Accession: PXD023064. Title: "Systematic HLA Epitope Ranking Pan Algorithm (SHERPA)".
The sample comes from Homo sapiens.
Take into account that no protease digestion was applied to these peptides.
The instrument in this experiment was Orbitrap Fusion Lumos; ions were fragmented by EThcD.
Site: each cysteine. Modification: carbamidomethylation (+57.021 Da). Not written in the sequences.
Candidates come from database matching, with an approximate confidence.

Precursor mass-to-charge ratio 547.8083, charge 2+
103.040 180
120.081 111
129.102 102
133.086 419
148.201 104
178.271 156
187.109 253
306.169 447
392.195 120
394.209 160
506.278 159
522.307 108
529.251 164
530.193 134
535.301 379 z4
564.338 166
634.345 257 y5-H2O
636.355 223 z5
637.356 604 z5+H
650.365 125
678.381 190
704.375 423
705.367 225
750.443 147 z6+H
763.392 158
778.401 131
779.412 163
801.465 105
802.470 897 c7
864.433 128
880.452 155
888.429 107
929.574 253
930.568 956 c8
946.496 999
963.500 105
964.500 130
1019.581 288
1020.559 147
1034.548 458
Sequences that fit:
  ESILTIQKY	strong, 95%
Mods: none
Calculated mass: 1093.6019 Da
Error: +0.1 ppm
Cleavages seen: 4 of 8
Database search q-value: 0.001
From protein: Abnormal spindle-like microcephaly-associated protein (ASPM, Q8IZT6)
Location: 1512-1520
Observed mass: 1093.602 Da